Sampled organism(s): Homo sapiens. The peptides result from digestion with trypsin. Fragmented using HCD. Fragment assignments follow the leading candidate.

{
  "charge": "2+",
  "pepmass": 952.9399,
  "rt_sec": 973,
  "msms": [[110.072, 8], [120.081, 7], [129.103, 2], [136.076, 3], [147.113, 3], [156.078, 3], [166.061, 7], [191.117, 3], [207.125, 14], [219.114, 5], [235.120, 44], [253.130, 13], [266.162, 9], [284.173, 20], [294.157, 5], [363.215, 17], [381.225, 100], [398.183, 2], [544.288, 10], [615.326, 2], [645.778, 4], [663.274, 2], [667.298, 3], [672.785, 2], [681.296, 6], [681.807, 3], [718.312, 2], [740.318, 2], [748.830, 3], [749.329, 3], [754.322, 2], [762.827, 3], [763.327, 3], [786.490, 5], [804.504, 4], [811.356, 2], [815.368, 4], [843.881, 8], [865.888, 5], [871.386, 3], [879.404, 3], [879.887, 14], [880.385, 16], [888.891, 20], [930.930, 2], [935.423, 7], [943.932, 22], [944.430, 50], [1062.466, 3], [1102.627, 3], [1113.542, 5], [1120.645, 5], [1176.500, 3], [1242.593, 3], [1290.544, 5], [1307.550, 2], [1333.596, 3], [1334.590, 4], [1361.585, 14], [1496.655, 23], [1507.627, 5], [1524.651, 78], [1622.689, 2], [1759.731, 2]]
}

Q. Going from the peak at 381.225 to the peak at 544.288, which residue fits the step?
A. With a residue mass of 163.063, tyrosine (Y) matches the gap of 163.063.

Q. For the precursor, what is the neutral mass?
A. That works out to 1903.865 Da: (m/z − 1.00728) × 2.

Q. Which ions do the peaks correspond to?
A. 147.113 = y1, 284.173 = y2, 381.225 = y3, 544.288 = y4, 615.326 = y5, 1242.593 = y10, 815.368 = y14^2, 843.881 = y15^2, 879.404 = y16^2, 219.114 = b2, 663.274 = b7, 1062.466 = b10, 1176.500 = b11, 1290.544 = b12, 645.778 = b12^2, 1361.585 = b13, 681.296 = b13^2, 1524.651 = b14, 762.827 = b14^2, 811.356 = b15^2, 879.887 = b16^2, 129.103 = y1-H2O, 266.162 = y2-H2O, 363.215 = y3-H2O, 672.785 = b13-NH3^2, 1507.627 = b14-NH3, 754.322 = b14-NH3^2, 191.117 = a2, 1333.596 = a13, 1496.655 = a14, 943.932 = p-H2O^2, 944.430 = p-NH3^2, 207.125 = int PH-CO, 235.120 = int PH, 398.183 = int YPH, 110.072 = imm(H), 120.081 = imm(F), 136.076 = imm(Y), 763.327 = b14^2+i, 880.385 = b16^2+i, 1334.590 = a13+i

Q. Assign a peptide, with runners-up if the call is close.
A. FAGSGNEENRNNAYPHK
Reliability: very strong, 99%

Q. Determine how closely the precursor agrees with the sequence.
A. We calculate m/z 952.9353, so the error is +4.8 ppm.

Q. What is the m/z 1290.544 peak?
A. Peak m/z 1290.544 -> b12: the first 12 residues (FAGSGNEENRNN), charge 1+.